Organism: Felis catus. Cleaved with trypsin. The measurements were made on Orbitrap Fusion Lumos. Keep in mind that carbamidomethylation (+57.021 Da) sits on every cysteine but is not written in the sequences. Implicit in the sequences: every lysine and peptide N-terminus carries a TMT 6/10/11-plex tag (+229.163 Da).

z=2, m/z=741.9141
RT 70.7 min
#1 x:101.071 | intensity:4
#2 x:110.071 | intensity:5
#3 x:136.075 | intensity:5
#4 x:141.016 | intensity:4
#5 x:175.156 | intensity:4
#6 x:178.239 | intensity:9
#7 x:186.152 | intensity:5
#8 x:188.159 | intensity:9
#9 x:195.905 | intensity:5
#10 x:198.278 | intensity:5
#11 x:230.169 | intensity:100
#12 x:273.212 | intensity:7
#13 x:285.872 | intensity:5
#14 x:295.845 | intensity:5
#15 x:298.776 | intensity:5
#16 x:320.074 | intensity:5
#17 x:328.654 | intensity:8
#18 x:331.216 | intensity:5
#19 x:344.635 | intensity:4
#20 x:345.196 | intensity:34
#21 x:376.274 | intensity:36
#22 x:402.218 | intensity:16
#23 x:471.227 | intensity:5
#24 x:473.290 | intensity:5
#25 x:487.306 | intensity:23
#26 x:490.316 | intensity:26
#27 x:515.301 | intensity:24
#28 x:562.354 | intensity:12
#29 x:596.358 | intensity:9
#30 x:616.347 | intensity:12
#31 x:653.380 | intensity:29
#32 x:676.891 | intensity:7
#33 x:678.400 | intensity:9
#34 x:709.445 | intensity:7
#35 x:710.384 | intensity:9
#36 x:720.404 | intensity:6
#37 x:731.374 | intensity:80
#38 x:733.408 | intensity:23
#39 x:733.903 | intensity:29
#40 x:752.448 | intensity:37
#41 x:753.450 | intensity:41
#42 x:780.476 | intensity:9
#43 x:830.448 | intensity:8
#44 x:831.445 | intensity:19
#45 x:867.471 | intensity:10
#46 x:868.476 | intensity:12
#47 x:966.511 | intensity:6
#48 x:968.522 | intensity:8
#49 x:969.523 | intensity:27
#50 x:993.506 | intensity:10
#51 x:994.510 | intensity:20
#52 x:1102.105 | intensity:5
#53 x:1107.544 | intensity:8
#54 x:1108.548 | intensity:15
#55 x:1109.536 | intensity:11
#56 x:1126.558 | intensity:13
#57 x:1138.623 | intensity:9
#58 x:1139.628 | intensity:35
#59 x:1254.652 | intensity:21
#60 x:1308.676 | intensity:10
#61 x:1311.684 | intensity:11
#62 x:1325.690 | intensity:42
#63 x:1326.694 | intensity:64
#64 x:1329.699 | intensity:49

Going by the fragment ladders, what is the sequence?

The neutral mass calculated from the precursor m/z 741.9141 and charge 2+ is 1481.814 Da.

y ions in order from the C-terminus, measured from water plus a proton (19.018):
y1 376.274: +357.256 = K(+229.16)
y2 490.316: +114.042 = N
y3 653.380: +163.064 = Y
y4 752.448: +99.068 = V
y5 867.471: +115.023 = D
y6 968.522: +101.051 = T
y8 1138.623: +170.101 = tentatively A + V, or G + L/I, order unknown
From the last y ion to the intact peptide (MH+): 344.20 = D with the terminal +229.16

b-ion series, N-terminus onward, starting at 1.007 (a proton):
b1 345.196: +344.189 = D with the terminal +229.16
b2 402.218: +57.022 = G
b3 515.301: +113.083 = L/I
b4 616.347: +101.046 = T
b5 731.374: +115.027 = D
b6 830.448: +99.074 = V
b7 993.506: +163.058 = Y
b8 1107.544: +114.038 = N
From the last b ion to the whole peptide (MH+ - H2O): 357.27 = K(+229.16)

Peptide match DGLTDVYNK; calc. mass 1481.813 Da. Telling L from I takes more than these masses.

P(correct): 99%
Matched peaks: 136.075 Imm-Y, 230.169 intact tag, 345.196 b1, 376.274 y1, 402.218 b2, 473.290 y2-NH3, 487.306 a3, 490.316 y2, 515.301 b3, 616.347 b4, 653.380 y3, 731.374 b5, 752.448 y4, 830.448 b6, 867.471 y5, 968.522 y6, 993.506 b7, 1107.544 b8, 1138.623 y8